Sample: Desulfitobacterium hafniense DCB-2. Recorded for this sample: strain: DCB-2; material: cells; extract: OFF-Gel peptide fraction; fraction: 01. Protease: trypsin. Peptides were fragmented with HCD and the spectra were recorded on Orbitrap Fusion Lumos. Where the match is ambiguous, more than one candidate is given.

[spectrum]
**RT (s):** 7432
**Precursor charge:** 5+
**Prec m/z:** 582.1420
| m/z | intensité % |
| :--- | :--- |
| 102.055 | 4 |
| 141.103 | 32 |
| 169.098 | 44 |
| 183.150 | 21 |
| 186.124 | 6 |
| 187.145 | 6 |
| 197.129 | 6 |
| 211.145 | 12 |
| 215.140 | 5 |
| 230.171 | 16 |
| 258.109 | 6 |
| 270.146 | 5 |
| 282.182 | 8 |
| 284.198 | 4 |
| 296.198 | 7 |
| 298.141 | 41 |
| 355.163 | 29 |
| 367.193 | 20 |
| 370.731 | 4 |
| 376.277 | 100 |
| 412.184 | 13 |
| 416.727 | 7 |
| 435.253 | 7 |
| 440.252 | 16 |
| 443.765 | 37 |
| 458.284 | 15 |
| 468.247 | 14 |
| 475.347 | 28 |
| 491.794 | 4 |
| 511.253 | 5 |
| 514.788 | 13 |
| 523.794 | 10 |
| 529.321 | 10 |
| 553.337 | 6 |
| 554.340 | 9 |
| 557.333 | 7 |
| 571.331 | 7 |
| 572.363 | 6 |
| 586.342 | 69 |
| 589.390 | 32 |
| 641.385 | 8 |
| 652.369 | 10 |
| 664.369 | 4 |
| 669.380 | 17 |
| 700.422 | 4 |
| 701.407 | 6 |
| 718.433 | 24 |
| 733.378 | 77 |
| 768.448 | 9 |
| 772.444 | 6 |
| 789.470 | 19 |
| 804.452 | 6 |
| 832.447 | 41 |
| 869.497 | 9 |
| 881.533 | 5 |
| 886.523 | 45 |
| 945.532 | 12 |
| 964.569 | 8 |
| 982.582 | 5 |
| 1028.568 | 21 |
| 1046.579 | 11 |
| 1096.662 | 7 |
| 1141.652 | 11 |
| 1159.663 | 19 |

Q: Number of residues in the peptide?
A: Number of residues: 24.

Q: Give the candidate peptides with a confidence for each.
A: (tmt)-LDAGM(ox)VLTLPAEGLLAPLPAENVK(tmt) [99%]

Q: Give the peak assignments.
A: 376.277 y1, 733.378 b5, 586.342 b4, 886.523 y6, 169.098 int PA, 298.141 int PAE, 832.447 b6, 443.765 y6²⁺, 141.103 int PA-CO, 589.390 y3, 355.163 int PAEG, 475.347 y2, 718.433 y4, 1028.568 b8-H2O, 183.150 int LP-CO, 789.470 y5, 1159.663 b9, 669.380 b5-CH4SO, 230.171 tag ion, 458.284 b2, 468.247 int PAEGL, 412.184 int PAEN, 211.145 int LP, 945.532 b7, 1046.579 b8, 1141.652 b9-H2O, 529.321 b3, 768.448 b6-CH4SO, 869.497 y6-NH3, 282.182 int LPA, 1096.662 y8, 435.253 y6-NH3²⁺, 187.145 int LT-CO, 701.407 y4-NH3, 258.109 int AEG, 197.129 int LT-H2O, 804.452 a6, 572.363 y3-NH3, 772.444 y5-NH3, 982.582 y7-NH3, 511.253 int PAENV, 881.533 b7-CH4SO, 215.140 int LT, 700.422 y4-H2O, 102.055 immonium E, 491.794 y7-NH3²⁺, 284.198 int GLL

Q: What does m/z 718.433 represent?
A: Peak m/z 718.433 -> y4: the last 4 residues (ENVK), charge 1+.

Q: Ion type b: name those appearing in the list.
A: b2, b3, b4, b5, b6, b7, b8 and b9.

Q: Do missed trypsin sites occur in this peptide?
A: Zero.